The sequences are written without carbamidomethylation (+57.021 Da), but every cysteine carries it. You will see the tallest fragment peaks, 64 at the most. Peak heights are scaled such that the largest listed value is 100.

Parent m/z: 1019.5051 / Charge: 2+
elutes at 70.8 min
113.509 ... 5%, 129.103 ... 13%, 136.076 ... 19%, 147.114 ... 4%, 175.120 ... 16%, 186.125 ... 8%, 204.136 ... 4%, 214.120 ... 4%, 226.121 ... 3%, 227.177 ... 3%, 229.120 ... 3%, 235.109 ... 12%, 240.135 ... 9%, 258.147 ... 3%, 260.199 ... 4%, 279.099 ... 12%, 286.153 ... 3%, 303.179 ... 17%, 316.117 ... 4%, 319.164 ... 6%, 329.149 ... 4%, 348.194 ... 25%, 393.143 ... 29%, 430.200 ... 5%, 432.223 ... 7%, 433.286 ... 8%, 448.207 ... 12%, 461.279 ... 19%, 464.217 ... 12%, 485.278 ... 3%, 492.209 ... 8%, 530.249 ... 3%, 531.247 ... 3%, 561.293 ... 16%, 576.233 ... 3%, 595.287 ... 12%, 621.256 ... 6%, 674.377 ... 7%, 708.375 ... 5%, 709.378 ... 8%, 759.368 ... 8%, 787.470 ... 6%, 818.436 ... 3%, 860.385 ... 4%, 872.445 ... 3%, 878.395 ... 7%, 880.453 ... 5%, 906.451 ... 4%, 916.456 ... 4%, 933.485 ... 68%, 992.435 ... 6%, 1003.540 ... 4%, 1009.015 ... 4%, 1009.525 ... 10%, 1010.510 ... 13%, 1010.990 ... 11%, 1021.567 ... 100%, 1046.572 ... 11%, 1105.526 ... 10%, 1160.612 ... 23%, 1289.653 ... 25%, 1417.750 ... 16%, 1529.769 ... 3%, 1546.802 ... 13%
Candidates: {"YDNVEKENLPQLYEQR": "99%"}
Mods: none
Monoisotopic mass: 2036.9803 Da
Precursor error: +7.5 ppm
Backbone bonds with an ion: 13 of 15
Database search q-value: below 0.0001
Source protein: MICOS complex subunit (CAALFM_C111760CA, A0A1D8PF88)
Position in protein: 152-167
Protein's organism: Candida albicans
Observed mass: 2036.996 Da
Marked peaks:
- 136.076: immonium Y
- 175.120: y1
- 186.125: internal NV-CO
- 214.120: internal NV
- 226.121: internal PQ
- 229.120: internal VE
- 240.135: internal EK-H2O
- 258.147: internal EK
- 279.099: b2
- 286.153: y2-NH3
- 303.179: y2
- 329.149: internal DNV
- 393.143: b3
- 432.223: y3
- 464.217: a4
- 485.278: internal KENL
- 492.209: b4
- 595.287: y4
- 621.256: b5
- 708.375: y5
- 709.378: y11^2
- 759.368: internal PQLYEQ
- 860.385: b7-H2O
- 878.395: b7
- 880.453: y14^2
- 916.456: y7-NH3
- 933.485: y7
- 992.435: b8
- 1010.990: p-NH3^2
- 1046.572: y8
- 1105.526: b9
- 1160.612: y9
- 1289.653: y10
- 1417.750: y11
- 1529.769: y12-NH3
- 1546.802: y12

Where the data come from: Species of origin: Candida albicans. Sample conditions: material: isolated mitochondria; extract: FASP trypsin digest. The protein sample was treated with trypsin for digestion. Which instrument and fragmentation? LTQ Orbitrap Elite and HCD.